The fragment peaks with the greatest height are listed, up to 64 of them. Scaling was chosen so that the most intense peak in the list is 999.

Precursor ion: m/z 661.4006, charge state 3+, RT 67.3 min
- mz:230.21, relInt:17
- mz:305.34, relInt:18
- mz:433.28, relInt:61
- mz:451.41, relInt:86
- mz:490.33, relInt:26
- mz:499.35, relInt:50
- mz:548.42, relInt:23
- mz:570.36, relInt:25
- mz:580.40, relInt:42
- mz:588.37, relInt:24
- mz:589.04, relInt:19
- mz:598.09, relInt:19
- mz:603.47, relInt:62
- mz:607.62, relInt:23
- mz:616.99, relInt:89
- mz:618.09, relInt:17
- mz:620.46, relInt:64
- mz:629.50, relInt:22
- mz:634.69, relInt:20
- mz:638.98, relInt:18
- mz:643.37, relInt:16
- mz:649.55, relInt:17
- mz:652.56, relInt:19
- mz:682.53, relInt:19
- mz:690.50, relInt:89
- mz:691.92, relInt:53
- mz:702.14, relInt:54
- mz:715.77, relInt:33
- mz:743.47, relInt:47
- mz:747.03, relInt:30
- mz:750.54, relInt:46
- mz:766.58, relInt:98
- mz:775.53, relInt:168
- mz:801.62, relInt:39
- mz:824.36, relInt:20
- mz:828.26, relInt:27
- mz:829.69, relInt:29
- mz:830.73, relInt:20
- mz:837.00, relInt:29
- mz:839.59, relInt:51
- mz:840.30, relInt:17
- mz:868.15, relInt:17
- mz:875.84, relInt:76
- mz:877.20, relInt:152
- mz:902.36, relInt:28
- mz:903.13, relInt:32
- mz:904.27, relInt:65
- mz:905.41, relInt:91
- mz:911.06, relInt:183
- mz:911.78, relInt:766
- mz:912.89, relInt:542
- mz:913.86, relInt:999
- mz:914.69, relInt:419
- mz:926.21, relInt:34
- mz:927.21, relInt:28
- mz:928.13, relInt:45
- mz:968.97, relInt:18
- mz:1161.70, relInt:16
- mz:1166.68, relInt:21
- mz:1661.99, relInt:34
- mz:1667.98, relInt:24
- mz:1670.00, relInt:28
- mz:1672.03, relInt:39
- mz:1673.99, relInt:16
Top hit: (tmtpro)-QGIFGK(tmtpro)YEK(tmtpro)
Confidence: 90%
Could also be: -
Mods: a TMTpro tag on the N-terminus, a TMTpro tag on K6 and a TMTpro tag on K9
Explained intensity: 17%
Bonds covered: 8 of 8
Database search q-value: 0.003
Stretches of unproven order: none
What each peak is:
y1: 451.41
b2: 490.33
y2: 580.40
y4^2: 588.37
b3: 603.47
y5^2: 616.99
b6^2: 620.46
y6^2: 690.50
b7^2: 702.14
y3: 743.47
y7^2: 747.03
b4: 750.54
b8^2 or y8-H2O^2: 766.58
y8^2: 775.53

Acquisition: Source species: Homo sapiens. For digestion, trypsin was used. For these measurements the instrument was Orbitrap Eclipse and fragmentation was done by CID. Fragments were measured at unit resolution, so match them within 0.5 m/z.